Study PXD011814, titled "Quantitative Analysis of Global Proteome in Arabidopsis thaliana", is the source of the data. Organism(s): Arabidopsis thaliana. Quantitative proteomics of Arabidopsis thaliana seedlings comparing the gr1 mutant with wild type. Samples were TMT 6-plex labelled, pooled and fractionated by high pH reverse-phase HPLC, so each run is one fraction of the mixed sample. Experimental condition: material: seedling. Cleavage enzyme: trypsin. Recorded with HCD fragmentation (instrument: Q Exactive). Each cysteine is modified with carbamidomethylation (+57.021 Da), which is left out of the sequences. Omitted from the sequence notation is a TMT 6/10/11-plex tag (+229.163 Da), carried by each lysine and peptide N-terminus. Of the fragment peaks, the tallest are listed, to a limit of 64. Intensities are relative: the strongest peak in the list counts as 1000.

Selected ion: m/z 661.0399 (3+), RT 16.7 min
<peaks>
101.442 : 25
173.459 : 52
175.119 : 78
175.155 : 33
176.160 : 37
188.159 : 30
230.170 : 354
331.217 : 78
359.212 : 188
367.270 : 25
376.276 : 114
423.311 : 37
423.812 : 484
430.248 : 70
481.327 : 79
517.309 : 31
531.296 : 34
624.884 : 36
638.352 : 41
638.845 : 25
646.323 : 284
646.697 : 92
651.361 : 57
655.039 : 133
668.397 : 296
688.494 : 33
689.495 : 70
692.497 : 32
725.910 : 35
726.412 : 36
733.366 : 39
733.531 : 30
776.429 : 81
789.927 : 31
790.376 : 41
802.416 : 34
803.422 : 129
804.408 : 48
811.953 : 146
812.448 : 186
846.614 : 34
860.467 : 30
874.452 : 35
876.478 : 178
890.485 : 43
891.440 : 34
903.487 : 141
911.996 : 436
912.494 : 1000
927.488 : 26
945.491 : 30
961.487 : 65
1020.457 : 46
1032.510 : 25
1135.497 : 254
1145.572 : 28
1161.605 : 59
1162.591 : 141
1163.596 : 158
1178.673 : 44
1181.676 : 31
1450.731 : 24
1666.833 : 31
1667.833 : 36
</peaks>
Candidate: EATDSGTEDLKK
Certainty: 0.99
Matched intensity: 48%
Backbone bonds with an ion: 10 of 11
Observed mass: 1980.098 Da
Stretches of unproven order: T7-E8
Fragment annotation: 230.170 intact tag, 331.217 a(1), 359.212 b(1), 367.270 y(2)^2, 376.276 y(1), 423.812 y(3)^2, 430.248 b(2), 481.327 y(4)^2, 531.296 b(3), 624.884 y(7)^2, 646.323 b(4), 655.039 precursor-H2O^3, 668.397 y(8)^2, 725.910 y(9)^2, 726.412 y(9)^2 iso1, 733.531 y(2), 776.429 y(10)^2, 790.376 b(6), 803.422 b(11)^2, 811.953 y(11)^2, 812.448 y(11)^2 iso1, 846.614 y(3), 1020.457 b(8), 1135.497 b(9)